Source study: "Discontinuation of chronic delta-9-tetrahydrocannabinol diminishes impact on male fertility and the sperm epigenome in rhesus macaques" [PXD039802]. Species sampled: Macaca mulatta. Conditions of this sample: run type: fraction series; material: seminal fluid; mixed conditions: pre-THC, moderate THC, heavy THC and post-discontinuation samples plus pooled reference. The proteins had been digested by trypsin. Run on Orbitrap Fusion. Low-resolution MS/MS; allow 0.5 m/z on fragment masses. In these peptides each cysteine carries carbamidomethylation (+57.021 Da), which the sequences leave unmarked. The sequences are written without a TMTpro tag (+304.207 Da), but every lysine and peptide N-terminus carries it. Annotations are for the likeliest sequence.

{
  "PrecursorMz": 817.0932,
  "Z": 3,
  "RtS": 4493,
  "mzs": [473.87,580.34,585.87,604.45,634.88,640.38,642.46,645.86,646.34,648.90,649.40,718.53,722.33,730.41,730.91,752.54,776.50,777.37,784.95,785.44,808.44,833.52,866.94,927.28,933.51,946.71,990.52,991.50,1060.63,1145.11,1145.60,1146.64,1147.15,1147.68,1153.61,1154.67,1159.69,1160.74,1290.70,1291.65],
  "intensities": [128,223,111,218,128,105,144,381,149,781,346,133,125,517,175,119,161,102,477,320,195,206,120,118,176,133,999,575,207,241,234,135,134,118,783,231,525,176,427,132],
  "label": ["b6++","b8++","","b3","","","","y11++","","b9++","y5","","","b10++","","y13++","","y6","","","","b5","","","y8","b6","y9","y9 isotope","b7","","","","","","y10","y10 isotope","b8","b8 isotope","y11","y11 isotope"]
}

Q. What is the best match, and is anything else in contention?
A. {"DALTQINVHYGGVQNLCSR": 0.99}

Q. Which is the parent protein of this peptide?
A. Calcium-transporting ATPase (EGK_01777, G7MEW0), residues 39 to 57; it is shared, with other genes numbering 1.

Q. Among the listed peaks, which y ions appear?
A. y5, y6, y8, y9, y10, y11 and y13.

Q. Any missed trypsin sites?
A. Missed sites: 0.

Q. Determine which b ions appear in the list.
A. b3, b5, b6, b7, b8, b9 and b10.